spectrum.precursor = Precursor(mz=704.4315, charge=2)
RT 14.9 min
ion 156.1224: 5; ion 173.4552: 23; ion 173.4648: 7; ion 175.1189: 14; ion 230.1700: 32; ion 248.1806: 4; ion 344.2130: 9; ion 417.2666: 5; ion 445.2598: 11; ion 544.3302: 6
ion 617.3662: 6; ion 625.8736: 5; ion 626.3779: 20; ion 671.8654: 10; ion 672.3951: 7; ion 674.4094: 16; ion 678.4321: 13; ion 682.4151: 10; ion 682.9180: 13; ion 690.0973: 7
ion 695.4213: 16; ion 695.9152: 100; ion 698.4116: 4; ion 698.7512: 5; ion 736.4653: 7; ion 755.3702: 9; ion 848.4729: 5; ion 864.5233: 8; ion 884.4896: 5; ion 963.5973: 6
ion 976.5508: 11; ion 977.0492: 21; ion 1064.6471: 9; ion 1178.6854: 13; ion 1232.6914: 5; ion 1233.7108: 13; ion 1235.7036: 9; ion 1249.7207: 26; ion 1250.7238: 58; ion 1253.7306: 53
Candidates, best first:
1. (+229.16)-NTVQGFK(+229.16)R - 99%
Chemical formula: C57[13C]8H108N16[15N]2O16
Monoisotopic mass: 1406.8400 Da
Cleavages seen: 5 of 7
Source protein: Heat shock 70 kDa protein 4 (HSPA4, P34932)
Position in protein: 62-69
Taxon: Homo sapiens
Order not shown by the fragments: G5-K7
Fragment matches:
ion	m/z
y1	175.12
intact tag	230.17
b1	344.21
a2	417.27
b2	445.26
b3	544.33
b7(2+)	617.37
b4	672.40
p-18(2+)	695.42
p-17(2+)	695.92
y4	736.47
y5	864.52
y6	963.60
y7	1064.65

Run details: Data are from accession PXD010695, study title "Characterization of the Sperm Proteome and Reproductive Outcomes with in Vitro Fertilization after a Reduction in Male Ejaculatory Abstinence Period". The sample was sourced from Homo sapiens. Conditions of this sample: material: sperm from semen; clinical group: normal. Enzyme used for proteolysis: trypsin. The peptide ions were fragmented by HCD; the mass spectrometer was Orbitrap Fusion.